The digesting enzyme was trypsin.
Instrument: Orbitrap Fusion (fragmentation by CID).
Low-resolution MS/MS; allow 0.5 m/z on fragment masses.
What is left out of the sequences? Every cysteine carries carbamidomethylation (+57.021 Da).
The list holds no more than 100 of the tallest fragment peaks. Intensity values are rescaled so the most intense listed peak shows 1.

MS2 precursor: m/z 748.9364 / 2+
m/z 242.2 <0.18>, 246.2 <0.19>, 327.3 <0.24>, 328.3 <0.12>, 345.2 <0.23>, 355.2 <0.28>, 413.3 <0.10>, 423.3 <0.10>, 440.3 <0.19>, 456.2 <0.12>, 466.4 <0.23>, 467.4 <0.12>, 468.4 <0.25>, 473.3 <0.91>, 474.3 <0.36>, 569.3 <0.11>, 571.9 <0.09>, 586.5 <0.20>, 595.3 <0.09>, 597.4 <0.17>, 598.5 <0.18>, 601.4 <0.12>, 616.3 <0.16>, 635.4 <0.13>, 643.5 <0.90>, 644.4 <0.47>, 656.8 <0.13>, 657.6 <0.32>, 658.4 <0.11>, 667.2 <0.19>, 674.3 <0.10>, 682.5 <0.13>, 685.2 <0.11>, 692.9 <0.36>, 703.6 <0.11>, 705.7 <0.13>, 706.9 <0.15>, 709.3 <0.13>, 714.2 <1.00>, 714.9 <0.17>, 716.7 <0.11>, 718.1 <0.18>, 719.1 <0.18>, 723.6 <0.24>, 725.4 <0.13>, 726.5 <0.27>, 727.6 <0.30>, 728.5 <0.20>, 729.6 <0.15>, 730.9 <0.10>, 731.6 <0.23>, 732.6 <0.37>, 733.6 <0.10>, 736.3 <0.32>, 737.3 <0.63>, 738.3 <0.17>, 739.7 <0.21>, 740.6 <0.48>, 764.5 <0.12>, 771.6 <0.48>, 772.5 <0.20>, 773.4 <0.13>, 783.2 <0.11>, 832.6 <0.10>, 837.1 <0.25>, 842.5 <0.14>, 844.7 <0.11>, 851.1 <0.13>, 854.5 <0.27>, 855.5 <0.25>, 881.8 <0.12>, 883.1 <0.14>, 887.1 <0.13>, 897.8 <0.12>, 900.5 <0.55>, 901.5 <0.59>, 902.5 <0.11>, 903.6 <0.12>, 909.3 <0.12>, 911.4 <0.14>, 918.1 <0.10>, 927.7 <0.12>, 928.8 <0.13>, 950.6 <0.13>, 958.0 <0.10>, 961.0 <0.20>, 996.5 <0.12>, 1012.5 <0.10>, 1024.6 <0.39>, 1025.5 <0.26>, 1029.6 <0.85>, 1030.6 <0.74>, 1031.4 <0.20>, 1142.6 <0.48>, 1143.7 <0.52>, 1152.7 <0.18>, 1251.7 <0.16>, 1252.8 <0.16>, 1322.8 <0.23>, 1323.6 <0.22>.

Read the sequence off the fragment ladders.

For precursor m/z 748.9364 and charge 2+: neutral mass 1495.858 Da.

y ladder from the C-terminus, baseline water + proton = 19.018:
y2 246.2: +227.2 = a gap consistent with A + R, or K/Q + V, or L/I + N
y3 345.2: +99.0 = V
y4 473.3: +128.1 = K/Q
y5 586.5: +113.2 = L/I
y6 643.5: +57.0 = G
y7 771.6: +128.1 = K/Q
y8 900.5: +128.9 = E
y9 1029.6: +129.1 = E
y10 1142.6: +113.0 = L/I
Step from the last y ion to MH+: 354.3 = a gap of unknown composition

b ladder, starting at 1.007 for a proton, read from the N-terminus:
b? 242.2: +241.2 = a gap consistent with K/Q + L/I
b? 355.2: +113.0 = L/I
b? 468.4: +113.2 = L/I
b? 597.4: +129.0 = E
b? 726.5: +129.1 = E
b? 854.5: +128.0 = K/Q
b? 1024.6: +170.1 = a gap consistent with A + V, or G + L/I
b? 1152.7: +128.1 = K/Q
b? 1251.7: +99.0 = V
b? 1322.8: +71.1 = A
Delta mass, final b ion to full peptide (MH+ minus water): 156.1 = R

Sequence with mass gaps: <gap 241.2>LLEE(K/Q)GL(K/Q)VAR. L stands for leucine or isoleucine, which have the same mass.

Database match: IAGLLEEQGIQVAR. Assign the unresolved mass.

IAG accounts for the 241.2 gap (calc. 241.143).
Calculated mass 1495.836 Da; observed 1495.858 Da.

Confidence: near certain
Peak identities: 246.2 y2 | 345.2 y3 | 473.3 y4 | 586.5 y5 | 643.5 y6 | 771.6 y7 | 900.5 y8 | 1029.6 y9 | 1142.6 y10 | 571.9 y10^2 | 242.2 b3 | 355.2 b4 | 468.4 b5 | 597.4 b6 | 726.5 b7 | 854.5 b8 | 1024.6 b10 | 1152.7 b11 | 1251.7 b12 | 1322.8 b13 | 1012.5 y9-17 | 440.3 a5 | 327.3 a4 or y3-18 | 569.3 a6 or y5-17 | 474.3 y4 isotope | 644.4 y6 isotope | 772.5 y7 isotope | 1025.5 b10 isotope | 1252.8 b12 isotope